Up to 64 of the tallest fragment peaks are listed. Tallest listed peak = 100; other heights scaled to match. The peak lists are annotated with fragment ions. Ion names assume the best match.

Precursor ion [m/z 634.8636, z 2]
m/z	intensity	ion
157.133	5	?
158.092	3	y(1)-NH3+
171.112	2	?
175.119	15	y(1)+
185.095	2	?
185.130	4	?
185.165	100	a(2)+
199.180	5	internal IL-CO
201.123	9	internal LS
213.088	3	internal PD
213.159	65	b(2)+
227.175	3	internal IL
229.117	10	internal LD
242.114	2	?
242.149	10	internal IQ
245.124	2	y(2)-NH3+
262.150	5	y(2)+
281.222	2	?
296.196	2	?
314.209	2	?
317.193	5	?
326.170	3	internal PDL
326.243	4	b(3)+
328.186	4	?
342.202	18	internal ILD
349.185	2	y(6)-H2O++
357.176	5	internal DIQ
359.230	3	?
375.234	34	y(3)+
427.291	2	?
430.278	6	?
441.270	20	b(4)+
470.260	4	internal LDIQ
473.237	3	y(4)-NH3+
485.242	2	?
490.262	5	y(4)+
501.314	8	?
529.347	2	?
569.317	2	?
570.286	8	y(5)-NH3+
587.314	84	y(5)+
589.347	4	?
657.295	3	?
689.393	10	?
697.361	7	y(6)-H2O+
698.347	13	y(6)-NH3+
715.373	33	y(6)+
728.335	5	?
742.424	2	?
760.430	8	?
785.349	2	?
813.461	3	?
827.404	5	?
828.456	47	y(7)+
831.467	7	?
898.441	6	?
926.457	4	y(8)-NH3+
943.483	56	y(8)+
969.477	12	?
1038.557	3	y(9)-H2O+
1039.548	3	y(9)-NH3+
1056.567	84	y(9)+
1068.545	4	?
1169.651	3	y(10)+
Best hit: VILDIQPDLSR, secure
Modifications: none
Calculated monoisotopic mass: 1267.7136 Da
Mass error: -0.8 ppm
Explained intensity: 84%
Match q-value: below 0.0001
Protein match: Lipoprotein (SPO2341a, V5UZD6)
Location: 32-42
Organism: Ruegeria pomeroyi
Probable co-eluting peptide: ALYDGHAVAAVAATSALAAR, charge 3, m/z 633.67; its peaks: b(2)+ 185.13, y(3)+ 317.19, y(4)+ 430.28, y(5)+ 501.31, b(6)+ 657.30, y(7)+ 689.39, b(7)+ 728.34, y(8)+ 760.43, b(8)+ 827.40, y(9)+ 831.47, b(9)+ 898.44, b(10)+ 969.48, b(11)+ 1068.55

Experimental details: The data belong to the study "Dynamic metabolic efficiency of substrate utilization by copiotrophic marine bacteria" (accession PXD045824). Species listed for the study: Alteromonas macleodii and Ruegeria pomeroyi DSS-3. Sample details: strain: DSS-3; material: cells; medium: acetate. Enzyme used for proteolysis: trypsin. Measured on Orbitrap Fusion.